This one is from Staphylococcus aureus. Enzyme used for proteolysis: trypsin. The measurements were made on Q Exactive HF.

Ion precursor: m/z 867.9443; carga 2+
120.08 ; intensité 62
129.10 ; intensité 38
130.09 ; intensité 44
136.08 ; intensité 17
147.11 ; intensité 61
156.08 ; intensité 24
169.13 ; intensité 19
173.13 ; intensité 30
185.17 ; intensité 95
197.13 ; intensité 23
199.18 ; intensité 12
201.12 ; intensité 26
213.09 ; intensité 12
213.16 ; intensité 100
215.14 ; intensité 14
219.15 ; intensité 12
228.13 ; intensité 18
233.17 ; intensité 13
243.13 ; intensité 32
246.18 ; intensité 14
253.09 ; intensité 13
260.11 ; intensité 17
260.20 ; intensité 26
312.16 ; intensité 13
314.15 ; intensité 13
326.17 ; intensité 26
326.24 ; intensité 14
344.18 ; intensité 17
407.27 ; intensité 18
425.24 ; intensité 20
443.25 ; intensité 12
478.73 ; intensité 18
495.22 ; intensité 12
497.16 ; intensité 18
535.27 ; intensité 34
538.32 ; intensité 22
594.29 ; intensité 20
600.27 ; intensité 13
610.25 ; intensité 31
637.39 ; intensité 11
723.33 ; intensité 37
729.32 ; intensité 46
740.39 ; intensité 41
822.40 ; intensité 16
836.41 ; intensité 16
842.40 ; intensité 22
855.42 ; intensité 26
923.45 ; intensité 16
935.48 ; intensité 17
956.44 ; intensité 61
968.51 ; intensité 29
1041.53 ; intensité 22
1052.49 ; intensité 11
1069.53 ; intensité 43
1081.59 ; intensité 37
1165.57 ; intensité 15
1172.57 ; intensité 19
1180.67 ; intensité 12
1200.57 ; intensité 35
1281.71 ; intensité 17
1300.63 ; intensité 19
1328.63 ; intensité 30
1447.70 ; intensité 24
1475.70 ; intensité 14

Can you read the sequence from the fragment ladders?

The precursor, m/z 867.9443 with charge state 2+, has neutral mass 1733.874 Da.

y ions read from the C-terminal end; the starting point is water plus a proton (19.018):
y1 147.11: +128.09 = K
y2 260.20: +113.09 = L/I
y3 407.27: +147.07 = F
From the end of the y ladder to the whole peptide (MH+): 1327.61 = a gap (residues unknown)

b series (read from the N-terminus; start 1.007, a proton):
b? 600.27: +599.26 = a gap (residues unknown)
b? 729.32: +129.05 = E
b? 842.40: +113.08 = L/I
b? 956.44: +114.04 = N
b? 1069.53: +113.09 = L/I
b? 1200.57: +131.04 = M
b? 1328.63: +128.06 = Q
b? 1475.70: +147.07 = F
Spacing between the final b ion and MH+ minus water: 241.17 = a gap that fits K + L/I (order open)

Sequence with mass gaps: {599.26}ELNLMQFLK. Any L could be I.

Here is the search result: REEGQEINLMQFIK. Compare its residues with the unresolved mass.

599.26 = REEGQ (calculated 599.266)
Total: 1733.877 Da calculated, 1733.874 Da from the precursor.

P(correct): 99%
Marked peaks:
| m/z | ion |
|---|---|
| 147.11 | y1 |
| 260.20 | y2 |
| 407.27 | y3 |
| 600.27 | b5 |
| 729.32 | b6 |
| 842.40 | b7 |
| 956.44 | b8 |
| 478.73 | b8^2+ |
| 1069.53 | b9 |
| 535.27 | b9^2+ |
| 1200.57 | b10 |
| 1328.63 | b11 |
| 1475.70 | b12 |
| 129.10 | y1-H2O |
| 130.09 | y1-NH3 |
| 1052.49 | b9-NH3 |
| 1041.53 | a9 |
| 1172.57 | a10 |
| 1300.63 | a11 |
| 1447.70 | a12 |
| 120.08 | immonium F |
Likely co-fragmented peptide: VIIETVLLDHDEIVK (2+), giving b2 213.16, y2 246.18, b3 326.24, y6 740.39, y7 855.42, y8 968.51, y9 1081.59, y11 1281.71